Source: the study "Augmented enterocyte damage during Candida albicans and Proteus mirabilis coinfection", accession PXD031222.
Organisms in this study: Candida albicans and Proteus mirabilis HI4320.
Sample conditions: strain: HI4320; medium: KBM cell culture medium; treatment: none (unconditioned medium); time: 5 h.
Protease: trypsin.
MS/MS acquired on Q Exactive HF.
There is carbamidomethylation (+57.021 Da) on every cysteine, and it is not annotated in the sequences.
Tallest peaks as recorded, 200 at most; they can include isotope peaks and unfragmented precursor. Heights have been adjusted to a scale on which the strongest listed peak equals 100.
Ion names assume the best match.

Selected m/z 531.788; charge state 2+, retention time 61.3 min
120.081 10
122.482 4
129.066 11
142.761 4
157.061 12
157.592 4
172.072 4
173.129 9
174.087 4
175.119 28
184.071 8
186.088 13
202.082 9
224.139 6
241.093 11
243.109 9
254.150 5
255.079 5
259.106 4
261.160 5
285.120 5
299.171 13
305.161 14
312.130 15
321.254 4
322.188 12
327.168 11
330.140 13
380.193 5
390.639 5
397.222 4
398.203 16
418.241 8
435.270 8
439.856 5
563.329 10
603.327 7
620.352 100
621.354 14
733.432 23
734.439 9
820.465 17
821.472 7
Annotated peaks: y1 at 175.119, y2 at 322.188, y3 at 435.270, y4 at 563.329, y5 at 620.352, y6 at 733.432, y7 at 820.465, b2 at 129.066, b3 at 243.109, b4 at 330.140, y2-NH3 at 305.161, y3-NH3 at 418.241, y5-NH3 at 603.327, b4-H2O at 312.130, internal-GN at 172.072, internal-NS-CO at 174.087, internal-NS-H2O at 184.071, internal-GQ at 186.088, internal-NS at 202.082, internal-LF at 261.160, internal-IGQ at 299.171, imm. F at 120.081, y5 iso1 at 621.354, y6 iso1 at 734.439, y7 iso1 at 821.472
Hits:
  AGNSIGQLFR, almost certain
Formula: C46H75N15O14 | Calculated mass: 1061.5618 Da | Protein match: Chorismate synthase (aroC, B4EZG9) | Taxon: Proteus mirabilis | Neutral mass: 1061.561 Da